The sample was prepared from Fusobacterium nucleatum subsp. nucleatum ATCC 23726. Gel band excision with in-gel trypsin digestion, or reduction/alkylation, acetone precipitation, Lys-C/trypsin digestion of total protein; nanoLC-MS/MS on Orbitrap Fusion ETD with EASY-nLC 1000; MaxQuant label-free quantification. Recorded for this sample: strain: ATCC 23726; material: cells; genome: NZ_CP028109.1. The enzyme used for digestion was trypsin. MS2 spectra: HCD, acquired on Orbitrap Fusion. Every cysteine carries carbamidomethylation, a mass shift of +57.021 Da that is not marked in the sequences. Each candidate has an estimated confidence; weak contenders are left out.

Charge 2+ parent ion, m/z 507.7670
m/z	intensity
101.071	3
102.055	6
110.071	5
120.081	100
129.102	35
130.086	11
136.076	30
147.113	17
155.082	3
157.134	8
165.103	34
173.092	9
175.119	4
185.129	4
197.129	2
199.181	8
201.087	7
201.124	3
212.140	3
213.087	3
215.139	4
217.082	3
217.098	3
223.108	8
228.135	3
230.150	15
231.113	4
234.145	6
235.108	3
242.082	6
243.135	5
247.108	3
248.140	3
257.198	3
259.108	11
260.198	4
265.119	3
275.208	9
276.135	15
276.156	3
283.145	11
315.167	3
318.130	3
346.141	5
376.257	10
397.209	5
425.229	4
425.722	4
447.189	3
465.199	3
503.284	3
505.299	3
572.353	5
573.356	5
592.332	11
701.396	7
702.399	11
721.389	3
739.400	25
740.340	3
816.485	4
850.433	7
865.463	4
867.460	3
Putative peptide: FQFSETKK - 99%
Theoretical neutral mass: 1013.5182 Da
Matched intensity: 57%
Bonds covered: 7 of 7
Protein: Outer membrane protein (HMPREF0397_1767, D5REY2)
Protein positions: 31-38
Protein's organism: Fusobacterium nucleatum
Neutral mass: 1013.519 Da
Peptide ends: one end was not made by the enzyme
Residues whose order the peaks leave open: none
Annotated peaks: 101.071 = Q immonium; 102.055 = E immonium; 120.081 = F immonium; 129.102 = y1-H2O; 130.086 = y1-NH3; 147.113 = y1; 212.140 = internal TK-H2O; 217.082 = internal SE; 217.098 = internal FS-H2O; 230.150 = internal TK; 235.108 = internal FS; 248.140 = a2; 257.198 = y2-H2O; 259.108 = b2-NH3; 275.208 = y2; 276.135 = b2; 318.130 = internal SET; 376.257 = y3; 425.229 = y7-H2O++; 425.722 = y7-NH3++; 465.199 = internal FSET; 505.299 = y4; 592.332 = y5; 721.389 = y6-H2O; 739.400 = y6; 850.433 = y7-NH3; 867.460 = y7